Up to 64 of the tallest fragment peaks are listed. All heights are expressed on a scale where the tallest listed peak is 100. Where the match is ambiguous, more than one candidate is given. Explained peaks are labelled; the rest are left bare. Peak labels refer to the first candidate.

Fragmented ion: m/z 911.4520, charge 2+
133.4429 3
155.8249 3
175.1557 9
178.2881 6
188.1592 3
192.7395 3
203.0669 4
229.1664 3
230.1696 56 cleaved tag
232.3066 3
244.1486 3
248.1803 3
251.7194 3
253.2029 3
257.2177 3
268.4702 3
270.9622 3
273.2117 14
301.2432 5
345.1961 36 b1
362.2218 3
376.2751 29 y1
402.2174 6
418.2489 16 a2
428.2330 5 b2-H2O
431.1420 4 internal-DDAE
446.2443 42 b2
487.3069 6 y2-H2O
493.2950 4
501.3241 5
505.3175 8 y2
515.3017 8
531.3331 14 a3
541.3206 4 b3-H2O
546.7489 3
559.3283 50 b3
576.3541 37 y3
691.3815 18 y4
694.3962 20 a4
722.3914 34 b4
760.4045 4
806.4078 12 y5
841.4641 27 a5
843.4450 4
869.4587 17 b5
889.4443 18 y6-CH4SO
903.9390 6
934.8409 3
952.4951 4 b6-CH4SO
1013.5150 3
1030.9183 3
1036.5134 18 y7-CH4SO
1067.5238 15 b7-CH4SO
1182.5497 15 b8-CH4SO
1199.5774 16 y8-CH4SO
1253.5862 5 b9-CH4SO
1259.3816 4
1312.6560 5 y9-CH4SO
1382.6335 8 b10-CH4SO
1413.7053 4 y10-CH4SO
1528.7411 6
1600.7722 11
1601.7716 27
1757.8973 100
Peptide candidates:
* (tmt)-DTLYFM(ox)DDAEK(tmt) [99%]
Elemental formula: C75[13C]8H126N14[15N]2O27S
Monoisotopic mass: 1820.8908 Da
Precursor error: -0.7 ppm
Share of listed intensity explained: 66%
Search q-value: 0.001
Source protein: Long-chain fatty acid transport protein 2 (Slc27a2, O35488)
Protein positions: 590-600
Species: Mus musculus
Precursor neutral mass: 1820.889 Da

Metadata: The sample was sourced from Mus musculus. The protease here was trypsin. The instrument used was Orbitrap Fusion Lumos.